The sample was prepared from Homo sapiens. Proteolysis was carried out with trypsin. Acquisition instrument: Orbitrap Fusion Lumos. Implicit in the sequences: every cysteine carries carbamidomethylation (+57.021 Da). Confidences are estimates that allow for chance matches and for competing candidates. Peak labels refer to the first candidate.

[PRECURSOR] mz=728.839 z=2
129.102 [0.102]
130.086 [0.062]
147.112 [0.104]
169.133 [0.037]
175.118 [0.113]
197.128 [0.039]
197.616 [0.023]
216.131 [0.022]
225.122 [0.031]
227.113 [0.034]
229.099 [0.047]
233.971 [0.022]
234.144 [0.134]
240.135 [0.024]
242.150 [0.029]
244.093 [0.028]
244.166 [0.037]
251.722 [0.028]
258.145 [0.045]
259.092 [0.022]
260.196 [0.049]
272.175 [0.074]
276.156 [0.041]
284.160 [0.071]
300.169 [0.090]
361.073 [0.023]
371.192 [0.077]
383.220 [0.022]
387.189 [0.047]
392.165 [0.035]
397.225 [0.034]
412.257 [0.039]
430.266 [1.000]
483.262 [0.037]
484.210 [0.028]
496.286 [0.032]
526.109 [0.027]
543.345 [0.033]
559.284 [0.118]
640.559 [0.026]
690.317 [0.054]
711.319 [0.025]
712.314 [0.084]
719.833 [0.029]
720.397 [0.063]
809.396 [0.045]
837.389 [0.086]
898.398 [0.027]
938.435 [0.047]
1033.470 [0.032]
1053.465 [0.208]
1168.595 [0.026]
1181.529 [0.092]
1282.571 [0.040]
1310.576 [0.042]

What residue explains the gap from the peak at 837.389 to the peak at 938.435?
The distance between the peaks is 101.046, which fits the residue mass of threonine (T), 101.048.

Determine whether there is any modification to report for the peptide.
Nope.

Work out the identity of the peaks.
147.112 y1 +K | 276.156 y2 +E | 898.398 y7 | 559.284 b5 | 690.317 b6 +M | 837.389 b7 +F | 938.435 b8 +T | 1053.465 b9 +D | 1181.529 b10 +Q | 1310.576 b11 +E | 129.102 y1-H2O | 130.086 y1-NH3 | 258.145 y2-H2O | 387.189 y3-NH3 | 227.113 b2-NH3 | 809.396 a7 | 1282.571 a11 | 719.833 p-H2O++

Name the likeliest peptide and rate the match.
SRVTDMFTDQEK [firm, 99%]

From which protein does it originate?
Coiled-coil domain-containing protein 90B, mitochondrial (CCDC90B, Q9GZT6), residues 175 to 186.